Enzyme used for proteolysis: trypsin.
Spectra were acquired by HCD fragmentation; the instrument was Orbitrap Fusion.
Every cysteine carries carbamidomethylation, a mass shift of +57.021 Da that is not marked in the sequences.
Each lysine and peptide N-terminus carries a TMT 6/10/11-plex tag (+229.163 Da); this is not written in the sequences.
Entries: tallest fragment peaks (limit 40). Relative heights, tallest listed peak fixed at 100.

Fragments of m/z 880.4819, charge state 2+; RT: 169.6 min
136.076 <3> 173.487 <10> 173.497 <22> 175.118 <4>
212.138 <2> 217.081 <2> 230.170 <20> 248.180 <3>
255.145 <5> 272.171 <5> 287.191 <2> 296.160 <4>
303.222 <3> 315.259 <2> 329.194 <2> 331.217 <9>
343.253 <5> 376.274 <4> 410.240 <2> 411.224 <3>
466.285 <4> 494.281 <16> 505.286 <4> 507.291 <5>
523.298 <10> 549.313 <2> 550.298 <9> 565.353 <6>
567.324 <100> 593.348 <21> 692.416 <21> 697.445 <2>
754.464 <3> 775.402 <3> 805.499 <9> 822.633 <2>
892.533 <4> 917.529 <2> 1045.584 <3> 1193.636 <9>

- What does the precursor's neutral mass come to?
  1758.949 Da [(m/z − 1.00728) × 2].

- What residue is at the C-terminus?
  R, that is, arginine.

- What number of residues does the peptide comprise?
  It contains 13 residues.

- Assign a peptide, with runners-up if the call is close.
  TYVVLSWDPPTPR
Probability: 0.99

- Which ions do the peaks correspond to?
  Imm-Y = 136.076, y1+ = 175.118, cleaved tag = 230.170, y2-NH3+ = 255.145, y2+ = 272.171, int. PPT = 296.160, a1+ = 303.222, b1+ = 331.217, a2+ = 466.285, b2+ = 494.281, y5-H2O+ = 549.313, y5-NH3+ = 550.298, a3+ = 565.353, y5+ = 567.324, b3+ = 593.348, b4+ = 692.416, b5+ = 805.499, b6+ = 892.533, b8+ = 1193.636

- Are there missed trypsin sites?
  None present.

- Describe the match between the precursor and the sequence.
  Since the calculated m/z is 880.4827, the error works out to -0.9 ppm.

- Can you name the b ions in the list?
  b1, b2, b3, b4, b5, b6 and b8.